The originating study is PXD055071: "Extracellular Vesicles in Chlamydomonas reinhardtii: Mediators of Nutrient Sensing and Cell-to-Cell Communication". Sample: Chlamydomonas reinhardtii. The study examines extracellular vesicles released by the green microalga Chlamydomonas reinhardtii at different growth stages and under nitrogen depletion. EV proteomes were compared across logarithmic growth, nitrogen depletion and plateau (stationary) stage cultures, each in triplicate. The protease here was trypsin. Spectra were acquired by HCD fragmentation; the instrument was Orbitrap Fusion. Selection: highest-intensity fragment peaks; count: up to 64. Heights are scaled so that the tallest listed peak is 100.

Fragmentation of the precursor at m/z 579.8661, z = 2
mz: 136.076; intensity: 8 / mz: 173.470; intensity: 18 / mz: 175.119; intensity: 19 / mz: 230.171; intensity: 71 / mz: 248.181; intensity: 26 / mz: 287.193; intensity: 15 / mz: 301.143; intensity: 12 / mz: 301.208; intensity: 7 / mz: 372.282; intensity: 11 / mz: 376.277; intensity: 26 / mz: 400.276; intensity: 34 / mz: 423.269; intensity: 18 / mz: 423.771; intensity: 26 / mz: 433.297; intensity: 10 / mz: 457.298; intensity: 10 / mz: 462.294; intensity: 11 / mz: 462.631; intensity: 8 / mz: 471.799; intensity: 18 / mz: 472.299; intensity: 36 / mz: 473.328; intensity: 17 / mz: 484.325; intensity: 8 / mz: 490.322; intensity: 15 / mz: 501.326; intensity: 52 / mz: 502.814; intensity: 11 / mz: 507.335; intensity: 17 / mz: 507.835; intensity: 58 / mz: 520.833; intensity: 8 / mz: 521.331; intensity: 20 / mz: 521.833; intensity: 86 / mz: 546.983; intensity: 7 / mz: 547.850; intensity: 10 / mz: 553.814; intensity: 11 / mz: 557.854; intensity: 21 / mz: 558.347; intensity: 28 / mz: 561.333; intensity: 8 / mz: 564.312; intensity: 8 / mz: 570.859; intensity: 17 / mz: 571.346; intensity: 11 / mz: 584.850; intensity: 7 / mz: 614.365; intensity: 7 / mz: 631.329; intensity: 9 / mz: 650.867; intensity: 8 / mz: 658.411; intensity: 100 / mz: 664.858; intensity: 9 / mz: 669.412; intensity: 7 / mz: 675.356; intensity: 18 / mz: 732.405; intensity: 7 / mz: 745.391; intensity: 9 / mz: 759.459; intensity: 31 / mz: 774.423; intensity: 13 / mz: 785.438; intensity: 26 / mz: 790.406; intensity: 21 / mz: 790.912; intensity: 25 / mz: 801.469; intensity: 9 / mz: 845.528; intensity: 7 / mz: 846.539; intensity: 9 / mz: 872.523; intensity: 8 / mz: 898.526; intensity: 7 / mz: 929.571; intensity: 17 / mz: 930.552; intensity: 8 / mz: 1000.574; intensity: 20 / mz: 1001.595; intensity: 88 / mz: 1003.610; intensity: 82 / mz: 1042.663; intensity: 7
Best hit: [TMT6plex]-GLTPAGGK[TMT6plex]
ID confidence: 0.99
Modifications: a TMT 6/10/11-plex tag on the N-terminus and a TMT 6/10/11-plex tag on K8
Elemental formula: C46[13C]8H93N11[15N]2O14
Calculated mass: 1157.7174 Da
Precursor error: +0.2 ppm
Bonds covered: 6 of 7
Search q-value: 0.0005
Source protein: SAP domain-containing protein (CHLRE_11g467576v5, A0A2K3D7C1)
Protein's organism: Chlamydomonas reinhardtii
Assignments:
230.171	tag ion
287.193	b1
372.282	a2
376.277	y1
400.276	b2
433.297	y2
473.328	a3
490.322	y3
501.326	b3
570.859	precursor-H2O++
658.411	y5
669.412	b5
759.459	y6